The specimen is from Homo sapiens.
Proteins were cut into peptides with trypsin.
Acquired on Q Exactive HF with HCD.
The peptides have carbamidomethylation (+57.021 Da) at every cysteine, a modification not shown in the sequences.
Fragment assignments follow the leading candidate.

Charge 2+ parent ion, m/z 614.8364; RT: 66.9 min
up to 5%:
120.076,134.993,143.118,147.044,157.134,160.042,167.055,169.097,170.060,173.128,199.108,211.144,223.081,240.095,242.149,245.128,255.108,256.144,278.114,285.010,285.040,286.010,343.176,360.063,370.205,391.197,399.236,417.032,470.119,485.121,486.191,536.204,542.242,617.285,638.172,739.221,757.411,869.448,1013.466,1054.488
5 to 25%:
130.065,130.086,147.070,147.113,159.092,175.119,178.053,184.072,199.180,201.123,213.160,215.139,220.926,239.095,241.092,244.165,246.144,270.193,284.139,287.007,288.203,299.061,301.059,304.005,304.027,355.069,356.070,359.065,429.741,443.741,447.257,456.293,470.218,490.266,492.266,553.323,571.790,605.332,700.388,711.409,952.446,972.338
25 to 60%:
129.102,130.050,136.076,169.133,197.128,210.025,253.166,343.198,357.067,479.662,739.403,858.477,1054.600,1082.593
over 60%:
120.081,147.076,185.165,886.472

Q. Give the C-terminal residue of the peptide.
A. Q, that is, glutamine.

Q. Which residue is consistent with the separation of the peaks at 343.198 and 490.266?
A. Difference 147.068, in line with phenylalanine (F) (residue mass 147.068).

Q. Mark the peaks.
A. 147.076 y1 +Q, 246.144 y2 +V, 343.198 y3 +P, 490.266 y4 +F, 270.193 b2 +IR, 553.323 b4 +PW, 739.403 b5 +W, 370.205 b5²⁺, 886.472 b6 +F, 443.741 b6²⁺, 492.266 b7²⁺ +P, 1082.593 b8 +V, 130.050 y1-NH3, 253.166 b2-NH3, 869.448 b6-NH3, 711.409 a5, 858.477 a6, 1054.600 a8, 470.218 internal PWW, 617.285 internal PWWF, 120.081 imm F, 159.092 imm W

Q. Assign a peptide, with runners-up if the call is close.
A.
- IRPWWFPVQ 99%

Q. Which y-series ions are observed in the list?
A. y1, y2, y3 and y4.

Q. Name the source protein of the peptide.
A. Oocyte-expressed protein homolog (OOEP, A6NGQ2), residues 36 to 44.

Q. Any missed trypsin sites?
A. Zero missed sites.